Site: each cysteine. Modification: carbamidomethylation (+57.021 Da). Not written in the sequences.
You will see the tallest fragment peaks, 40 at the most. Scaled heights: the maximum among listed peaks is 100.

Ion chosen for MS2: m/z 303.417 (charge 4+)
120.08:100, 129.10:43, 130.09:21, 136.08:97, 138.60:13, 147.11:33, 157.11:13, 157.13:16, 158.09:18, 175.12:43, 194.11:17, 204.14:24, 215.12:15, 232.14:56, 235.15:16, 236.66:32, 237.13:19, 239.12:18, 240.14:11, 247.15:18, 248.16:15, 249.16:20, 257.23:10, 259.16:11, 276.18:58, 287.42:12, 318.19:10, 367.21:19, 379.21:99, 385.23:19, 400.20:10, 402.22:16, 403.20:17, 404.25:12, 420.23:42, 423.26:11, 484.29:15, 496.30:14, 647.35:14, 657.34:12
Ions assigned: 120.08 imm. F | 129.10 y1-H2O | 130.09 y1-NH3 | 136.08 imm. Y | 147.11 y1 | 248.16 y2 | 276.18 a2 | 287.42 p-CH4SO⁴⁺ | 367.21 y3-H2O | 385.23 y3 | 400.20 internal YVH | 484.29 y4 | 647.35 y5
Sequence: RFM(+15.99)IYVHTK - firm, 99%
Mods: oxidation on M3
Molecular formula: C56H87N15O13S
Backbone bonds with an ion: 5 of 8
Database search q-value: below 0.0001
Order taken from the database: R1-I4

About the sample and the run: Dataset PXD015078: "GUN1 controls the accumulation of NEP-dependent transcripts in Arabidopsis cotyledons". Species of origin: Arabidopsis thaliana. Sample details: strain: Col-0; genotype: wild type; material: seedlings (cotyledons); treatment: lincomycin; time: 6 days after sowing; extract: soluble protein fraction. Proteins were cut into peptides with trypsin. MS instrument: Q Exactive.